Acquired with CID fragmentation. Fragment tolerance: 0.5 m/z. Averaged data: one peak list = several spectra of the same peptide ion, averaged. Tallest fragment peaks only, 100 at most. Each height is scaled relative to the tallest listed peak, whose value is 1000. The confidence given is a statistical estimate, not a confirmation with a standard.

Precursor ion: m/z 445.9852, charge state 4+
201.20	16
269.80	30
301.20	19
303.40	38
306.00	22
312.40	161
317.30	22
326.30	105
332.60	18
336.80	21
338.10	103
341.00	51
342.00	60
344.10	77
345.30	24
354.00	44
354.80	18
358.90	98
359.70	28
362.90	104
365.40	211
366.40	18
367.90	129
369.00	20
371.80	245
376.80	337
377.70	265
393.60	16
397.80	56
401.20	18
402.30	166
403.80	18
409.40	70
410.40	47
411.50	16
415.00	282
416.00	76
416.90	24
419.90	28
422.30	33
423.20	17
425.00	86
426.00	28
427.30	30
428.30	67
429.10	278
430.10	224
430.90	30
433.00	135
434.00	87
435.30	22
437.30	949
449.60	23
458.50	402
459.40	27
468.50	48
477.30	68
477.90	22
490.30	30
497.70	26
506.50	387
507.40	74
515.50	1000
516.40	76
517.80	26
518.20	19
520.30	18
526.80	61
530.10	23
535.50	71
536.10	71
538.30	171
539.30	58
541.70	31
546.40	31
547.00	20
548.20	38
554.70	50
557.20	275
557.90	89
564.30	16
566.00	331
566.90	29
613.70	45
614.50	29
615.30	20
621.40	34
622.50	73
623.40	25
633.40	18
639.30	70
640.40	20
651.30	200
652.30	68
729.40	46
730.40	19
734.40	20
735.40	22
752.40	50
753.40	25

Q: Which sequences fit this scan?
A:
* SAHIEITNSVGHLSSTK: 0.99

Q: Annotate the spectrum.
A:
326.30  b6^2
365.40  y7^2
376.80  b7^2
415.00  y8^2
422.30  y4
425.00  b8-H2O^2
458.50  y9^2 or y13^3
515.50  y10^2
538.30  b5
539.30  b5 isotope
566.00  y11^2
651.30  b6
652.30  b6 isotope
729.40  y7
730.40  y7 isotope
752.40  b7
753.40  b7 isotope

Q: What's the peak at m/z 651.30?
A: m/z 651.30 is b6: the first 6 residues (SAHIEI), charge 1+.

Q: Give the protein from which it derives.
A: Ribosome-associated molecular chaperone sks2 (sks2, Q10284), residues 501 to 517.